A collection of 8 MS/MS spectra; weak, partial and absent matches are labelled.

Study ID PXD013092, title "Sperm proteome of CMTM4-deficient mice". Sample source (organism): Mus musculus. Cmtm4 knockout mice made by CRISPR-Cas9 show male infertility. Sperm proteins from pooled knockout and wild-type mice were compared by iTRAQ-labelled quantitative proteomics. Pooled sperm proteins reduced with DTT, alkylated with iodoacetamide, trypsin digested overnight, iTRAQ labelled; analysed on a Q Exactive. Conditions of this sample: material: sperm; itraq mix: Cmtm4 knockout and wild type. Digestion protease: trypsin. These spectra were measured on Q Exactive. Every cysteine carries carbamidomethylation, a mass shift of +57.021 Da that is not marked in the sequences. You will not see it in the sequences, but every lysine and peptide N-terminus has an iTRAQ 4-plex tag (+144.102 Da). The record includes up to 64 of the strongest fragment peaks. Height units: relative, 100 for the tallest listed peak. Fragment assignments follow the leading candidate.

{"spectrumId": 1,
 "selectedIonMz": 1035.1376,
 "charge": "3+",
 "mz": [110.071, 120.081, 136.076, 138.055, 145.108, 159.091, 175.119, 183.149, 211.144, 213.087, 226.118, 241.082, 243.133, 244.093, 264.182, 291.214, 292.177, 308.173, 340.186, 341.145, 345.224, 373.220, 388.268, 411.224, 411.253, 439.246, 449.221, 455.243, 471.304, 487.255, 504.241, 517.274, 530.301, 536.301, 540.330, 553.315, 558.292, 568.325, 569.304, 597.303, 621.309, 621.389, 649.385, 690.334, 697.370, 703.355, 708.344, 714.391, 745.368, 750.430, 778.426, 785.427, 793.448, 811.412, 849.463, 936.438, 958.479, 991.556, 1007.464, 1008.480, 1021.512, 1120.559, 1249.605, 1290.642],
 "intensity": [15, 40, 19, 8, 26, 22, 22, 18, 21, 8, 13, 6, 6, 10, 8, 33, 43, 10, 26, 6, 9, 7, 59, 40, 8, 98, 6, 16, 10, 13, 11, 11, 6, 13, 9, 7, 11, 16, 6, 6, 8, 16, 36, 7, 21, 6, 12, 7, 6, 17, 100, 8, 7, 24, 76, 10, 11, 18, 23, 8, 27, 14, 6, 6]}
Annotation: 291.214 (y(1) +K) | 388.268 (y(2) +P) | 308.173 (b(1) +Y) | 455.243 (b(2) +F) | 568.325 (b(3) +L) | 697.370 (b(4) +E) | 811.412 (b(5) +N) | 958.479 (b(6) +F) | 471.304 (y(3)-CH4SO) | 714.391 (y(5)-CH4SO) | 785.427 (y(6)-CH4SO) | 540.330 (a(3)) | 120.081 (F immonium) | 136.076 (Y immonium) | 159.091 (W immonium) | 145.108 (tag ion)
Rank 1: YFLENFSTFQDETADDWAENM[Oxidation]PK with an M+1 precursor
Match probability: 50%
Could also be: YFLENFSTFQDETADDW[Oxidation]AENMPK with an M+1 precursor (confidence 35%)
Measured neutral mass: 3102.391 Da (M+1 peak)

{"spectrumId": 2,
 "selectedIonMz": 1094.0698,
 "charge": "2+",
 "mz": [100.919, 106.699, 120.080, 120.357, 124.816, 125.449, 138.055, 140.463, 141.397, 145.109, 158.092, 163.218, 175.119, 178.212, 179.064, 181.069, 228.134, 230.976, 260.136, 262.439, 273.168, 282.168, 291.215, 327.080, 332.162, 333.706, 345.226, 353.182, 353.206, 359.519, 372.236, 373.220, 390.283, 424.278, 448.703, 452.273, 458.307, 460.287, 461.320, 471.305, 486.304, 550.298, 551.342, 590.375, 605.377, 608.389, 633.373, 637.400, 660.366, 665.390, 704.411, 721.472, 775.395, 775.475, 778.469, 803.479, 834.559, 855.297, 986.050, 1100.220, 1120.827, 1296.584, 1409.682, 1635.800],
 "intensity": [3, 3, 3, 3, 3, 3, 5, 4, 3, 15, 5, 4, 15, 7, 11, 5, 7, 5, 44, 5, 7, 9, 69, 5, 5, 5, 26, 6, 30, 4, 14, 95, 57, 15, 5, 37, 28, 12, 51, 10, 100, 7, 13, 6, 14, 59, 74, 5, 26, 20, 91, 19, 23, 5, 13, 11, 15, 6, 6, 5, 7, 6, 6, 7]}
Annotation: 175.119 (y(1) +R) | 460.287 (y(4) +LAT) | 660.366 (y(6) +AE) | 775.395 (y(7) +D) | 1635.800 (y(14)) | 282.168 (b(1) +H) | 353.206 (b(2) +A) | 452.273 (b(3) +V) | 551.342 (b(4) +V) | 665.390 (b(5) +N) | 778.469 (b(6) +L) | 158.092 (y(1)-NH3) | 424.278 (a(3)) | 145.109 (tag ion)
Rank 1: HAVVNLINYQDDAELATR with an M+1 precursor
Match probability: 99%
PTMs: only the fixed ones
Theoretical neutral mass: 2185.1249 Da
Measured neutral mass: 2186.125 Da (M+1 peak)
Order not shown by the fragments: I7-D11, A13-E14, L15-T17

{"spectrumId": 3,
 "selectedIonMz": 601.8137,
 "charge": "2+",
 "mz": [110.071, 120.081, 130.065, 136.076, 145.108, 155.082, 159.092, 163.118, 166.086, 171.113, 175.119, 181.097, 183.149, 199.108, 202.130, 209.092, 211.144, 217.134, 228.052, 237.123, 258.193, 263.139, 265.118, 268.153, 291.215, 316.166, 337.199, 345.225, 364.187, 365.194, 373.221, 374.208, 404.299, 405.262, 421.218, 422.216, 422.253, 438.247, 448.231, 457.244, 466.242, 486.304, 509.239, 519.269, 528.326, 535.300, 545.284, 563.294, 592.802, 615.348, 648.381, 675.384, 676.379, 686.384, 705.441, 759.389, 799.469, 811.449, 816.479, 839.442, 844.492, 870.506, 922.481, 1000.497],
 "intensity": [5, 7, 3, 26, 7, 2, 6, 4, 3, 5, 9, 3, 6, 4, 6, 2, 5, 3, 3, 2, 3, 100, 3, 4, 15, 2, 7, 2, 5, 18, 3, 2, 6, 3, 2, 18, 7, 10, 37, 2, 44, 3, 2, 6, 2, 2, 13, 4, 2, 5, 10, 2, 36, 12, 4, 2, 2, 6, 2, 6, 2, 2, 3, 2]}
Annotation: 166.086 (y(1) +F) | 263.139 (y(2) +P) | 364.187 (y(3) +T) | 202.130 (b(1) +G) | 365.194 (b(2) +Y) | 466.242 (b(3) +T) | 563.294 (b(4) +P) | 676.379 (b(5) +I) | 839.442 (b(6) +Y) | 509.239 (y(4)-H2O) | 448.231 (b(3)-H2O) | 545.284 (b(4)-H2O) | 922.481 (b(7)-H2O) | 337.199 (a(2)) | 438.247 (a(3)) | 535.300 (a(4)) | 648.381 (a(5)) | 811.449 (a(6)) | 171.113 (internal-TP-CO) | 181.097 (internal-TP-H2O) | 183.149 (internal-PI-CO) | 199.108 (internal-TP) | 211.144 (internal-PI) | 237.123 (internal-YT-CO) | 265.118 (internal-YT) | 374.208 (internal-PIY) | 120.081 (F immonium) | 136.076 (Y immonium) | 145.108 (tag ion)
Rank 1: GYTPIYTPF
Match probability: 99%
PTMs: only the fixed ones
Theoretical neutral mass: 1201.6141 Da
Measured neutral mass: 1201.613 Da
Order not shown by the fragments: none

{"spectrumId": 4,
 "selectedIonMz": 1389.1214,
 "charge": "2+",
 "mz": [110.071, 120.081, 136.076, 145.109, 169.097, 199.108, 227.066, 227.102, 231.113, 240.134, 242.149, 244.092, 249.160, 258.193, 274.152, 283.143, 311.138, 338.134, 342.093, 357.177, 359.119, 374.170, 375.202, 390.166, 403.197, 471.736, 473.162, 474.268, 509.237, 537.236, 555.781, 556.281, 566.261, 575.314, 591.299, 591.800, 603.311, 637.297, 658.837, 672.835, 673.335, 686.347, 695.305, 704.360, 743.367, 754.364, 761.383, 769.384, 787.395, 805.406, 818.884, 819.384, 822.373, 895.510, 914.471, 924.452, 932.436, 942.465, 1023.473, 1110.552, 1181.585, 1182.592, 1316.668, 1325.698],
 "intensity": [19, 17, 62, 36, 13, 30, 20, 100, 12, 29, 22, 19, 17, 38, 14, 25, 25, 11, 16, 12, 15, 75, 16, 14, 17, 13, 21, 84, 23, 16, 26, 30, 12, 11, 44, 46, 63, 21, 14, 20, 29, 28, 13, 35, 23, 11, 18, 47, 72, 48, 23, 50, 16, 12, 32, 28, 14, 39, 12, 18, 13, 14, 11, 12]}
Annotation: 1023.473 (y(9)) | 274.152 (b(1) +E) | 637.297 (b(4) +SFE) | 822.373 (b(6) +GQ) | 120.081 (F immonium) | 145.109 (tag ion)
Rank 1: ESFEGQMTEDNIEVGICNEAGFR with an M+1 precursor
Match probability: 60%
Measured neutral mass: 2776.228 Da (M+1 peak)

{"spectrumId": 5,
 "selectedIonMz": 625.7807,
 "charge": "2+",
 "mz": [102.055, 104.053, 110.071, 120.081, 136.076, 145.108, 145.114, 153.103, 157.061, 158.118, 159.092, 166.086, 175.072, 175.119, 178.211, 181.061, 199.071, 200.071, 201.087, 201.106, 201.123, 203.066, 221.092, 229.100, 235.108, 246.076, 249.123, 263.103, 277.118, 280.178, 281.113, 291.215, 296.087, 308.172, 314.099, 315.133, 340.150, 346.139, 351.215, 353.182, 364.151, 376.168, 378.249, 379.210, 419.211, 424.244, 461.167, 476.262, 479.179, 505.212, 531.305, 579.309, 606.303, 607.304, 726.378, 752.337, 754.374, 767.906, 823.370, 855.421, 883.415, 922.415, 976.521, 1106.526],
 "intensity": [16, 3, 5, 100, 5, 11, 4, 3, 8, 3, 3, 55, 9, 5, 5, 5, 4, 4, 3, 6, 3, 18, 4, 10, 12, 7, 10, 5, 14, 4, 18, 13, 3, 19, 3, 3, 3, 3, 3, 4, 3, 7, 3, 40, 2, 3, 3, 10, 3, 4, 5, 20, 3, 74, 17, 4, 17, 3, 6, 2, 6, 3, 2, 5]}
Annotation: 166.086 (y(1) +F) | 281.113 (y(2) +D) | 308.172 (b(1) +Y) | 379.210 (b(2) +A) | 476.262 (b(3) +P) | 607.304 (b(4) +M) | 754.374 (b(5) +F) | 883.415 (b(6) +E) | 263.103 (y(2)-H2O) | 479.179 (y(4)-H2O) | 280.178 (a(1)) | 351.215 (a(2)) | 579.309 (a(4)) | 726.378 (a(5)) | 855.421 (a(6)) | 175.072 (internal-SD-CO) | 201.106 (internal-PM-CO) | 203.066 (internal-SD) | 229.100 (internal-PM) | 249.123 (internal-FE-CO) | 277.118 (internal-FE) | 346.139 (internal-FES-H2O) | 364.151 (internal-FES) | 376.168 (internal-PMF) | 505.212 (internal-PMFE) | 102.055 (E immonium) | 104.053 (M immonium) | 120.081 (F immonium) | 136.076 (Y immonium) | 145.108 (tag ion)
Rank 1: YAPMFESDF
Match probability: 99%
PTMs: only the fixed ones
Theoretical neutral mass: 1249.5447 Da
Measured neutral mass: 1249.547 Da
Order not shown by the fragments: none

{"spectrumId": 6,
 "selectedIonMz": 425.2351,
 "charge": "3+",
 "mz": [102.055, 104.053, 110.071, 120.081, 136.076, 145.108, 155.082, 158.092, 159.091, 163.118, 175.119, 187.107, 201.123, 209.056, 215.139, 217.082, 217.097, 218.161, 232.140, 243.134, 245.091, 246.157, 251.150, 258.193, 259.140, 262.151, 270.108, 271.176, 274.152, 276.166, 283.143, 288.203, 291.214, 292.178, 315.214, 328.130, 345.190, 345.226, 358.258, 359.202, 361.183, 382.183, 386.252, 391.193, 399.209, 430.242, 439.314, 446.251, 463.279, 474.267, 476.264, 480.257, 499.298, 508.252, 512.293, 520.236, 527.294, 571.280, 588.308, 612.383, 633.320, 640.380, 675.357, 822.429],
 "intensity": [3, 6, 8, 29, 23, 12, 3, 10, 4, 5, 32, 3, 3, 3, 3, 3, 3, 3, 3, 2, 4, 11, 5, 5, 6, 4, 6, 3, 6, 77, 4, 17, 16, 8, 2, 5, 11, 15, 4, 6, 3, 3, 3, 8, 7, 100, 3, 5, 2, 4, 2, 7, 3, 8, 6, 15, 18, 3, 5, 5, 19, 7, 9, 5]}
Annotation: 175.119 (y(1) +R) | 276.166 (y(2) +T) | 391.193 (y(3) +D) | 520.236 (y(4) +E) | 633.320 (y(5) +L) | 508.252 (y(9)++) | 258.193 (b(1) +L) | 315.214 (b(2) +G) | 430.242 (b(3) +D) | 527.294 (b(4) +P) | 640.380 (b(5) +L) | 158.092 (y(1)-NH3) | 259.140 (y(2)-NH3) | 499.298 (a(4)) | 612.383 (a(5)) | 215.139 (internal-LE-CO) | 217.082 (internal-DT) | 243.134 (internal-LE) | 270.108 (internal-GDP) | 102.055 (E immonium) | 145.108 (tag ion)
Rank 1: LGDPLLEDTR with an M+1 precursor
Match probability: 99%
PTMs: only the fixed ones
Theoretical neutral mass: 1271.6843 Da
Measured neutral mass: 1272.683 Da (M+1 peak)
Order not shown by the fragments: none

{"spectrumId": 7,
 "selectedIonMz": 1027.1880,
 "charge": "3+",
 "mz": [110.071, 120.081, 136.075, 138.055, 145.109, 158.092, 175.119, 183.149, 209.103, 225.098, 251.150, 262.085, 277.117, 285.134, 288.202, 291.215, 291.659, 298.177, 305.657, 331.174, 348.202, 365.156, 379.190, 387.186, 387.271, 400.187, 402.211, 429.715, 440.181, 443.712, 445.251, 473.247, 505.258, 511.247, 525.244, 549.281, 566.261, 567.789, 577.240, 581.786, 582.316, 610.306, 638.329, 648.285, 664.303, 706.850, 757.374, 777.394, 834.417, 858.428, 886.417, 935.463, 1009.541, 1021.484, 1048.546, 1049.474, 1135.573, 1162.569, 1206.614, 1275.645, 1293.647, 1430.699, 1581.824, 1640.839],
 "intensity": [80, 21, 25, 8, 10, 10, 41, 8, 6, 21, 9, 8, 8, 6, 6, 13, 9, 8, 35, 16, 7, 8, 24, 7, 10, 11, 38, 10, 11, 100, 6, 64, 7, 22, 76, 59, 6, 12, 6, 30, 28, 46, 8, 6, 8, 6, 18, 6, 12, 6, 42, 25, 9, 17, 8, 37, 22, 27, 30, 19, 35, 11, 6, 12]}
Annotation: 175.119 (y(1) +R) | 288.202 (y(2) +I) | 549.281 (y(4) +TC) | 664.303 (y(5) +D) | 777.394 (y(6) +L) | 834.417 (y(7) +G) | 935.463 (y(8) +T) | 1048.546 (y(9) +I) | 1135.573 (y(10) +S) | 1206.614 (y(11) +A) | 1293.647 (y(12) +S) | 1430.699 (y(13) +H) | 1640.839 (y(15) +PL) | 331.174 (b(2) +GE) | 402.211 (b(3) +A) | 473.247 (b(4) +A) | 610.306 (b(5) +H) | 305.657 (b(5)++) | 757.374 (b(6) +F) | 379.190 (b(6)++) | 886.417 (b(7) +E) | 443.712 (b(7)++) | 1049.474 (b(8) +Y) | 525.244 (b(8)++) | 1162.569 (b(9) +L) | 581.786 (b(9)++) | 1275.645 (b(10) +L) | 638.329 (b(10)++) | 158.092 (y(1)-NH3) | 706.850 (y(13)-H2O++) | 445.251 (a(4)) | 858.428 (a(7)) | 1021.484 (a(8)) | 209.103 (internal-AH) | 225.098 (internal-HS) | 251.150 (internal-LH) | 262.085 (internal-TC) | 277.117 (internal-FE) | 285.134 (internal-HF) | 348.202 (internal-PLH) | 387.186 (internal-TGLD) | 440.181 (internal-FEY) | 577.240 (internal-HFEY) | 110.071 (H immonium) | 120.081 (F immonium) | 136.075 (Y immonium) | 145.109 (tag ion)
Rank 1: GEAAHFEYLLYPLHSASITGLDTCIR with an M+1 precursor
Match probability: 99%
PTMs: only the fixed ones
Theoretical neutral mass: 3077.5402 Da
Measured neutral mass: 3078.542 Da (M+1 peak)
Order not shown by the fragments: G1-E2, P12-L13, T23-C24

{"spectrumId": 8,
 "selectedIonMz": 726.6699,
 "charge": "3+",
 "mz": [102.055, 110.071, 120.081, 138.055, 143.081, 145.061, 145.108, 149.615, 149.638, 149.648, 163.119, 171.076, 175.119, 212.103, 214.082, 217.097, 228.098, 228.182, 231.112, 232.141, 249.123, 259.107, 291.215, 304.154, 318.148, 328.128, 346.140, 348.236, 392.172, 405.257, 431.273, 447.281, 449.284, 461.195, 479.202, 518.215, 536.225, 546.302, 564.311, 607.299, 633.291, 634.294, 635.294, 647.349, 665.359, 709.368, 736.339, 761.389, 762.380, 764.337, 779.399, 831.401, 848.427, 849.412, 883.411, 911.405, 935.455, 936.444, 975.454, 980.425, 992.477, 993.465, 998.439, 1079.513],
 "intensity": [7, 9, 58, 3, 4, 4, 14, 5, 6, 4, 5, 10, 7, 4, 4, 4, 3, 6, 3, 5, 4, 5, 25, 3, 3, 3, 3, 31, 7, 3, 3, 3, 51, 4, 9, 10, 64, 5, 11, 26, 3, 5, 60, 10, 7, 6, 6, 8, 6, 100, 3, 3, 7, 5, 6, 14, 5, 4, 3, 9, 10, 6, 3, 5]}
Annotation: none made
Rank 1: unassigned
Measured neutral mass: 2176.988 Da